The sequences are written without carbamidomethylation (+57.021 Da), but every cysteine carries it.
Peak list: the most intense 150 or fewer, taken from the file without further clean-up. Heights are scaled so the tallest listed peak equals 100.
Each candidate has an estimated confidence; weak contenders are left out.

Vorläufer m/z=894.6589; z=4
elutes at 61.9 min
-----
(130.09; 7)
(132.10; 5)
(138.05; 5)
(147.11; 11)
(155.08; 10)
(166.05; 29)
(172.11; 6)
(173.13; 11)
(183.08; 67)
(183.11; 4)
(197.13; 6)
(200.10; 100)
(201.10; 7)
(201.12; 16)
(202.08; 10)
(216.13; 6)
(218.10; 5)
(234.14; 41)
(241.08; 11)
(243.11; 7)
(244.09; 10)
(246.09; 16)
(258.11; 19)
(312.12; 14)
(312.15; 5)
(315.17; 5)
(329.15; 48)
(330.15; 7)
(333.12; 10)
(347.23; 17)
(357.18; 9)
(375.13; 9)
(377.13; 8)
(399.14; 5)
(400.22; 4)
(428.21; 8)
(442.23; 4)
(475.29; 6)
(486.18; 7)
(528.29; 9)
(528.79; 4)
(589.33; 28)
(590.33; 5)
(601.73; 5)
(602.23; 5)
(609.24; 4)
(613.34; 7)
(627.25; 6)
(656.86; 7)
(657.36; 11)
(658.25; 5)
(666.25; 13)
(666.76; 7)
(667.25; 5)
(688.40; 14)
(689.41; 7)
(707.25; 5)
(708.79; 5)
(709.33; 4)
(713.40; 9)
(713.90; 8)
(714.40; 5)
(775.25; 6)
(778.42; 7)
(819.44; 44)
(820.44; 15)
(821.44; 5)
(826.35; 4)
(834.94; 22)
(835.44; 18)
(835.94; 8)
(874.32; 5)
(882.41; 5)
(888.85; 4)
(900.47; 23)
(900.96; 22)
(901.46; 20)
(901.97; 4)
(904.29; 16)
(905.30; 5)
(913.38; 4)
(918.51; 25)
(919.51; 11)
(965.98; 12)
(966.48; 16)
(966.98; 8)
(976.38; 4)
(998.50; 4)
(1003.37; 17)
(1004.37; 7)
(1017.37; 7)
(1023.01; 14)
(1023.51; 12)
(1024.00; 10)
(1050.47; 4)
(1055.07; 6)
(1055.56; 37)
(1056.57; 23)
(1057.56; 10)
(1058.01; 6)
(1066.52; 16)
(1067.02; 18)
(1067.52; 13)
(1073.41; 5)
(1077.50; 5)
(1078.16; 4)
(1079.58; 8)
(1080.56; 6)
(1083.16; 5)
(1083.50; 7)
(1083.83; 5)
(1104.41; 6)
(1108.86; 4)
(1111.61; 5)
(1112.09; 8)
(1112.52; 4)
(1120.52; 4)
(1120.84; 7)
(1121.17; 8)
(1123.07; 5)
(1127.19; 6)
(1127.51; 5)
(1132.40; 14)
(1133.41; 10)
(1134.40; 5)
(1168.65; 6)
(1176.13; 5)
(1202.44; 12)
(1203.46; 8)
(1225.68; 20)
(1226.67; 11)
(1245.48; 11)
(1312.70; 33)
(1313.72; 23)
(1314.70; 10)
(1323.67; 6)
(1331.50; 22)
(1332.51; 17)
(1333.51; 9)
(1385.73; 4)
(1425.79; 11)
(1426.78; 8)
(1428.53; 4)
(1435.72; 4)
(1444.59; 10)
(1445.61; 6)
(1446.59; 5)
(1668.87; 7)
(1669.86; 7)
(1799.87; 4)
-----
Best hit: AQEVCTHSCEELSNMMNELSGLHVMVNQLSK
ID confidence: secure, 99%
Could also be: none close
Mods: only the fixed ones
Precursor error: +2.3 ppm
Source protein: Thrombospondin-2 (Thbs2, Q03350)
Position in protein: 262-292
Measured neutral mass: 3574.606 Da
Peak identities: 147.11 = y1, 234.14 = y2, 347.23 = y3, 475.29 = y4, 589.33 = y5, 688.40 = y6, 819.44 = y7, 918.51 = y8, 1055.56 = y9, 528.29 = y9^2, 1168.65 = y10, 1225.68 = y11, 613.34 = y11^2, 1312.70 = y12, 656.86 = y12^2, 1425.79 = y13, 713.40 = y13^2, 1668.87 = y15, 834.94 = y15^2, 900.47 = y16^2, 965.98 = y17^2, 1023.01 = y18^2, 1066.52 = y19^2, 1123.07 = y20^2, 1083.16 = y28^3, 200.10 = b2, 329.15 = b3, 428.21 = b4, 826.35 = b7, 913.38 = b8, 1073.41 = b9, 1202.44 = b10, 601.73 = b10^2, 1331.50 = b11, 666.25 = b11^2, 1444.59 = b12, 888.85 = b15^2, 130.09 = y1-NH3, 216.13 = y2-H2O, 1058.01 = y19-NH3^2, 183.08 = b2-NH3, 312.12 = b3-NH3, 172.11 = a2, 400.22 = a4, 173.13 = LS-CO internal, 183.11 = LS-H2O internal, 201.12 = LS internal, 202.08 = SN internal, 218.10 = NM-CO internal, 243.11 = NQ internal, 244.09 = NE internal, 246.09 = NM internal, 258.11 = QE internal, 315.17 = LSN internal, 333.12 = SNM internal, 357.18 = QEV internal, 375.13 = MNE internal, 377.13 = NMM internal, 399.14 = CTH internal, 486.18 = CTHS internal, 201.10 = b2 iso1, 330.15 = b3 iso1, 528.79 = y9^2 iso1, 590.33 = y5 iso1, 602.23 = b10^2 iso1, 657.36 = y12^2 iso1, 666.76 = b11^2 iso1, 667.25 = b11^2 iso2, 713.90 = y13^2 iso1, 714.40 = y13^2 iso2, 820.44 = y7 iso1, 821.44 = y7 iso2, 835.44 = y15^2 iso1, 835.94 = y15^2 iso2, 919.51 = y8 iso1, 966.48 = y17^2 iso1, 966.98 = y17^2 iso2, 1023.51 = y18^2 iso1, 1024.00 = y18^2 iso2, 1056.57 = y9 iso1, 1067.02 = y19^2 iso1, 1067.52 = y19^2 iso2, 1083.50 = y28^3 iso1, 1083.83 = y28^3 iso2, 1203.46 = b10 iso1, 1226.67 = y11 iso1, 1332.51 = b11 iso1, 1333.51 = b11 iso2, 1426.78 = y13 iso1

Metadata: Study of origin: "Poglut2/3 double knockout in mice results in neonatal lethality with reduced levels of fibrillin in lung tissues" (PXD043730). The biological material was derived from Mus musculus. Digested with trypsin. MS instrument: Q Exactive | fragmentation: HCD.